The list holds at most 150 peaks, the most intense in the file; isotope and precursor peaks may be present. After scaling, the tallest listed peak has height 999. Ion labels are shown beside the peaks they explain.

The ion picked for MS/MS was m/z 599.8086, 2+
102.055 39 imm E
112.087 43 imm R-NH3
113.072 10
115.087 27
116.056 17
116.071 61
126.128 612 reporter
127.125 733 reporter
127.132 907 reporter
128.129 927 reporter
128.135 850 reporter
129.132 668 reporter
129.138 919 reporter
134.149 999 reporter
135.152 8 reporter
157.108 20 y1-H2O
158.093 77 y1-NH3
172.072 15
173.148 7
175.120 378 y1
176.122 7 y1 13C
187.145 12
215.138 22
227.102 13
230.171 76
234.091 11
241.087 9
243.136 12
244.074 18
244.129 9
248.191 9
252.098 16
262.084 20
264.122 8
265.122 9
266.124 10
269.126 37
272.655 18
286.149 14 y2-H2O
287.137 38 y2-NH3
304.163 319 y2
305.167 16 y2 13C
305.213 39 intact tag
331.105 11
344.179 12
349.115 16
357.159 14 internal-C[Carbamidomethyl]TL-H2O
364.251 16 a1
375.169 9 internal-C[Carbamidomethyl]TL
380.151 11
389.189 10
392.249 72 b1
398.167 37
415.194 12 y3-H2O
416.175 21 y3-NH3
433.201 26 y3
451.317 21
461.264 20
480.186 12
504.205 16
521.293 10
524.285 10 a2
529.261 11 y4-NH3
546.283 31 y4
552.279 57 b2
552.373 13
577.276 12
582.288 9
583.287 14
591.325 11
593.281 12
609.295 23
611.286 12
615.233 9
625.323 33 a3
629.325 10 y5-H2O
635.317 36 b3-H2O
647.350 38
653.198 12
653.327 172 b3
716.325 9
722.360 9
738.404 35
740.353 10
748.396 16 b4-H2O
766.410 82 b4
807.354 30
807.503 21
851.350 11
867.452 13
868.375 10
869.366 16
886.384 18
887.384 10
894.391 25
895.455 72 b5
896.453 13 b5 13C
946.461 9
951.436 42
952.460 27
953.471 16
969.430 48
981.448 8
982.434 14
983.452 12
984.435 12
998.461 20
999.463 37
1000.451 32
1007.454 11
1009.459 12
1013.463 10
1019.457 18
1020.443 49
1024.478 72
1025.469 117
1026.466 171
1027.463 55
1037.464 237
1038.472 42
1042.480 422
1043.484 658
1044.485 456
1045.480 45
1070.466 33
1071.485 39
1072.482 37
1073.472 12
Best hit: [TMTpro]-SC[Carbamidomethyl]TLEER 99%
PTMs: a TMTpro tag on the N-terminus and carbamidomethylation on C2 | Chemical formula: C42[13C]7H84N12[15N]2O18S | Theoretical neutral mass: 1197.5984 Da | Matched intensity: 69% | From protein: Phosphomannomutase 1 (Pmm1, O35621) | Position in protein: 144-150 | Species: Mus musculus | Residues whose order the peaks leave open: none

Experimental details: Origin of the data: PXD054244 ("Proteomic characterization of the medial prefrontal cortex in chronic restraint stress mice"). The sample derives from Mus musculus. Digestion protease: trypsin. Mass spectrometer: Orbitrap Fusion Lumos.